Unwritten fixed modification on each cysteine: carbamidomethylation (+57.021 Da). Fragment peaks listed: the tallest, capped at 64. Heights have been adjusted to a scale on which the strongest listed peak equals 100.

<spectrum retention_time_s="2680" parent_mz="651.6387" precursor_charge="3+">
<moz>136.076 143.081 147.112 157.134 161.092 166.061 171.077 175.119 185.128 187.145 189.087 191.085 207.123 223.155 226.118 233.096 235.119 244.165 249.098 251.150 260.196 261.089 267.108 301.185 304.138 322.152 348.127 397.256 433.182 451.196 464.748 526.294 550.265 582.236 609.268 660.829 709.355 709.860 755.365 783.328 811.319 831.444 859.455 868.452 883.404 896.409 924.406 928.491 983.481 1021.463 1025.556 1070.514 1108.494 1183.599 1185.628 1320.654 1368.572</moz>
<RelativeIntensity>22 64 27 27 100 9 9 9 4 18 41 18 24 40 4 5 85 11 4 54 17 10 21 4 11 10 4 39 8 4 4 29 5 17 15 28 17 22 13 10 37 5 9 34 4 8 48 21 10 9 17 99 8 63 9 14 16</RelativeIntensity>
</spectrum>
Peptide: TSMESPHLSDLNDEHIK (0.99)
Monoisotopic mass: 1951.8946 Da | Precursor error: -0.1 ppm | Matched intensity: 66% | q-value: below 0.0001 | Neutral mass: 1951.894 Da
Labelled peaks: y1 +K (147.112) | y2 +I (260.196) | y3 +H (397.256) | y4 +E (526.294) | y6 +ND (755.365) | y7 +L (868.452) | y8 +D (983.481) | y9 +S (1070.514) | y10 +L (1183.599) | y11 +H (1320.654) | y11(2+) (660.829) | y12(2+) +P (709.355) | b2 +TS (189.087) | b8 (883.404) | b2-18 (171.077) | a2 (161.092) | int PH-28 (207.123) | int HL-28 (223.155) | int ME-28 (233.096) | int PH (235.119) | int EH-18 (249.098) | int HL (251.150) | int ME (261.089) | int EH (267.108) | int SPH-18 (304.138) | int SPH (322.152) | int ESPH (451.196) | int PHLSD (550.265) | y12(2+) iso1 (709.860)

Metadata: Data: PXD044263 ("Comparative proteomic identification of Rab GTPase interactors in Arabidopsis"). Biological source: Arabidopsis thaliana. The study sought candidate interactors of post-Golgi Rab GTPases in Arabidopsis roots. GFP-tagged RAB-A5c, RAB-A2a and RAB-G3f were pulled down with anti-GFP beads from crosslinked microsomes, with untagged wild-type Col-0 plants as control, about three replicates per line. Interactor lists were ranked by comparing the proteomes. Sample details: strain: Col-0; material: roots; treatment: naphthyl acetic acid; dose: 5 µM; time: 3 days after treatment (17 days growth); medium: 0.3x Murashige and Skoog, 1% sucrose, liquid; extract: anti-GFP co-immunoprecipitation of crosslinked microsomes. The peptides come from proteins digested with trypsin. Note that the instrument was Q Exactive.